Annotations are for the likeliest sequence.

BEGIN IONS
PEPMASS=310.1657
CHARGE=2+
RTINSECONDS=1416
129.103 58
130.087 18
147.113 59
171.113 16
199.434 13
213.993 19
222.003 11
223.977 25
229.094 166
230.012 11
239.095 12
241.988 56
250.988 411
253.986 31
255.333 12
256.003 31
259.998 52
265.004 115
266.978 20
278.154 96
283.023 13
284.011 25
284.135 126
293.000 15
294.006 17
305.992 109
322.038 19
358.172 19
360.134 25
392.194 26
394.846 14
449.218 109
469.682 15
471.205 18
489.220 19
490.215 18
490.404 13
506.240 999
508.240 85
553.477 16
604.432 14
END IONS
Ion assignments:
y1 +K 147.113
y2 +M 278.154
y3 +N 392.194
y4 +G 449.218
y5 +G 506.240
b2 +LG 171.113
y1-H2O 129.103
y1-NH3 130.087
internal GGN 229.094
internal GGNM 360.134
Candidates, best first:
1) LGGNMK (confidence 0.99)
Modifications: none
Theoretical neutral mass: 618.3159 Da
Precursor neutral mass: 618.317 Da

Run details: Sample species: Homo sapiens. Fragmentation type: HCD.